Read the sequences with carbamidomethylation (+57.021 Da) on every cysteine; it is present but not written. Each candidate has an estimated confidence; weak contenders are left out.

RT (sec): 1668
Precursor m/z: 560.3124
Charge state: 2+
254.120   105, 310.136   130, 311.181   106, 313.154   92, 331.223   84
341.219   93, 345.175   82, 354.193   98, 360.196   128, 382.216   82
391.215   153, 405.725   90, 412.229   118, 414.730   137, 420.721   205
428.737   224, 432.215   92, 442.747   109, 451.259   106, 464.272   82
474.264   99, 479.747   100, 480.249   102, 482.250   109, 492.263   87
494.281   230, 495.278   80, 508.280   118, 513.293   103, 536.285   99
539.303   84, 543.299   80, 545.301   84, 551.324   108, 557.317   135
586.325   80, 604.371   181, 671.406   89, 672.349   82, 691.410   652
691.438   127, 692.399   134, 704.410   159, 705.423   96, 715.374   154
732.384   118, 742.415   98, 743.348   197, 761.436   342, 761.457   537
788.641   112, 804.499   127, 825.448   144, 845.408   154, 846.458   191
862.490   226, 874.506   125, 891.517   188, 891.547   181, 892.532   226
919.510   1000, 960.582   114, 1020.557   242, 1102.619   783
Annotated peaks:
| m/z | ion |
|---|---|
| 313.154 | int(GTGP) |
| 451.259 | y9-18^2+ |
| 494.281 | y4 |
| 704.410 | y6 |
| 761.436 | y7 |
| 862.490 | y8 |
| 919.510 | y9 |
| 1020.557 | y10 |
First choice: VTGTGPLYVGR [near certain, 99%]
Theoretical neutral mass: 1118.6084 Da
Precursor error: +1.6 ppm
Backbone bonds with an ion: 6 of 10
Observed mass: 1118.610 Da

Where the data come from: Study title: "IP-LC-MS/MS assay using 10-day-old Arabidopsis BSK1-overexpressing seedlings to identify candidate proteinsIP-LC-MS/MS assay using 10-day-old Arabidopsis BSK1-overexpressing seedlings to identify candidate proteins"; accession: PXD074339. Source species: Arabidopsis thaliana. Sample conditions: material: seedlings; time: 10 days; extract: anti-GFP immunoprecipitation. Protease for the digest: trypsin. Which instrument and fragmentation? timsTOF Pro and CID.